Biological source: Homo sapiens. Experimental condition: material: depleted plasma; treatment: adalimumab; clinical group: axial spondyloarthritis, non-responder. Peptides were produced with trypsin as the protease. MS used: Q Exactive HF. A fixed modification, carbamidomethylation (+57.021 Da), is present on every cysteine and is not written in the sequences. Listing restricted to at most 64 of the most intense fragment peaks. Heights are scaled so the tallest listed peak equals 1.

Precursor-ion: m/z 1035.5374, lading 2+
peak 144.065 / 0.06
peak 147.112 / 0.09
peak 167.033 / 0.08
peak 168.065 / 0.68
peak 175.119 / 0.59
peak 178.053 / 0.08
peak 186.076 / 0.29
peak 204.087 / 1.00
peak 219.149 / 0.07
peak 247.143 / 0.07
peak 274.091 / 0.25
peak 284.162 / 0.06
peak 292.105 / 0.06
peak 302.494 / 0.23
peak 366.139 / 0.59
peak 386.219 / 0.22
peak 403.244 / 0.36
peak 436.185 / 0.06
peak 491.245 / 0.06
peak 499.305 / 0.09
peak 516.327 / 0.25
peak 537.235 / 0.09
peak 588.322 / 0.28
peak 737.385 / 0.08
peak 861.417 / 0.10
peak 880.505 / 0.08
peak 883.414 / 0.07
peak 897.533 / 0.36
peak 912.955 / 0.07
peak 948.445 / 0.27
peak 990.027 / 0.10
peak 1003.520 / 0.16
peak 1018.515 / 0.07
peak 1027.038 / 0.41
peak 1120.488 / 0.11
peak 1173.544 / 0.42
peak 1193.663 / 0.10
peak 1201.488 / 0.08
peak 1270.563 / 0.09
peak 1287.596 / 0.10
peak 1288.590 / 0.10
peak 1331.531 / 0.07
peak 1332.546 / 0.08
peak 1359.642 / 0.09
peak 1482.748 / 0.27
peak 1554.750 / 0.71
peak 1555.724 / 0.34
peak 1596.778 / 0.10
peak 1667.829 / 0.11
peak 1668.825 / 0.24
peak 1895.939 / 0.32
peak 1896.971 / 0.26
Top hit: FVRLPVANPQACENWLR, 99%
Formula: C93H144N28O24S | Theoretical neutral mass: 2069.0629 Da | Precursor mass error: -1.3 ppm | Intensity explained: 50% | Bond coverage: 10 of 16 | Protein's organism: Homo sapiens | Order not fixed by the main ion series: F1-V2, P5-A7, P9-Q10, C12-E13, W15-L16
Fragment matches: 175.119: y1+, 219.149: a2+, 247.143: b2+, 386.219: b3-NH3+, 403.244: b3+, 499.305: b4-NH3+, 516.327: b4+, 588.322: y4+, 880.505: b8-NH3+, 883.414: b15-NH3++, 897.533: b8+, 948.445: y7+, 1027.038: precursor-NH3++, 1173.544: y9+, 1193.663: b11+, 1270.563: y10-NH3+, 1287.596: y10+, 1288.590: y10+ iso1, 1482.748: b13+, 1554.750: y13+, 1596.778: b14+, 1667.829: y14+, 1895.939: b16+